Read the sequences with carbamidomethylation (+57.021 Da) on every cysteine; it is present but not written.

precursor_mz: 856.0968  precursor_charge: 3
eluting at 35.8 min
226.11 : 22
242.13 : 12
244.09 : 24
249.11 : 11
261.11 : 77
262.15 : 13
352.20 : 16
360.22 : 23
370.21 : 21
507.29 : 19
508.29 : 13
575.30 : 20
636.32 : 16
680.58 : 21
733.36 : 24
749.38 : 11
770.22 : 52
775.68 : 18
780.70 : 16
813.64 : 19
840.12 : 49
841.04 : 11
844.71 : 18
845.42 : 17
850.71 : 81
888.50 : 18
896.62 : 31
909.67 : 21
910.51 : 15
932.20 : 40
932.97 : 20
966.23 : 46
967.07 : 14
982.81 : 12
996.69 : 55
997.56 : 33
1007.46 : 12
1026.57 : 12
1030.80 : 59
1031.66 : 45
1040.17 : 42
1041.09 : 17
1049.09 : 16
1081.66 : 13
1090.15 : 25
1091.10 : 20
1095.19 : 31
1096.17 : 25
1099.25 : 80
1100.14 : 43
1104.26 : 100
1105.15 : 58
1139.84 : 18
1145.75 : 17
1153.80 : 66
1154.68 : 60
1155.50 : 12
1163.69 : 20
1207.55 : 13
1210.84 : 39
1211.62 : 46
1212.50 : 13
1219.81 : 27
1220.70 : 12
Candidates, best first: {"KLQHELEEAEERADIAESQVNK": "99%"}
Modifications: none; Chemical formula: C107H176N32O41; Calculated monoisotopic mass: 2565.2671 Da; Precursor mass error: +0.6 ppm; Matched intensity: 57%; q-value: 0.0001; Neutral mass: 2565.269 Da
Ions assigned:
226.11 : 22 unassigned
242.13 : 12 b2
244.09 : 24 y2-NH3
249.11 : 11 unassigned
261.11 : 77 y2
262.15 : 13 unassigned
352.20 : 16 b3-H2O
360.22 : 23 y3
370.21 : 21 b3
507.29 : 19 b4
508.29 : 13 unassigned
575.30 : 20 y5
636.32 : 16 b5
680.58 : 21 y12²⁺
733.36 : 24 y19³⁺
749.38 : 11 b6
770.22 : 52 unassigned
775.68 : 18 unassigned
780.70 : 16 y14²⁺
813.64 : 19 y21³⁺
840.12 : 49 b14²⁺
841.04 : 11 unassigned
844.71 : 18 unassigned
845.42 : 17 unassigned
850.71 : 81 unassigned
888.50 : 18 y8
896.62 : 31 b15²⁺
909.67 : 21 y16²⁺
910.51 : 15 unassigned
932.20 : 40 b16²⁺
932.97 : 20 unassigned
966.23 : 46 y17²⁺
967.07 : 14 unassigned
982.81 : 12 unassigned
996.69 : 55 b17²⁺
997.56 : 33 unassigned
1007.46 : 12 b8
1026.57 : 12 unassigned
1030.80 : 59 y18²⁺
1031.66 : 45 unassigned
1040.17 : 42 b18²⁺
1041.09 : 17 unassigned
1049.09 : 16 unassigned
1081.66 : 13 unassigned
1090.15 : 25 y19-H2O²⁺
1091.10 : 20 unassigned
1095.19 : 31 b19-H2O²⁺
1096.17 : 25 unassigned
1099.25 : 80 y19²⁺
1100.14 : 43 unassigned
1104.26 : 100 b19²⁺
1105.15 : 58 unassigned
1139.84 : 18 unassigned
1145.75 : 17 unassigned
1153.80 : 66 b20²⁺
1154.68 : 60 unassigned
1155.50 : 12 unassigned
1163.69 : 20 unassigned
1207.55 : 13 b10
1210.84 : 39 b21²⁺
1211.62 : 46 unassigned
1212.50 : 13 unassigned
1219.81 : 27 y21²⁺
1220.70 : 12 unassigned

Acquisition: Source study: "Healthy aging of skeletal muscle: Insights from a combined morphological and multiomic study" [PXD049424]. The sample under study is from Homo sapiens. Recorded for this sample: material: skeletal muscle biopsy; clinical group: healthy (no neuromuscular disorder); extract: whole tissue protein lysate, tryptic digest. Proteins were digested with trypsin. The instrument was Orbitrap Fusion Lumos, and the fragmentation method was HCD. Fragment tolerance: 0.5 m/z.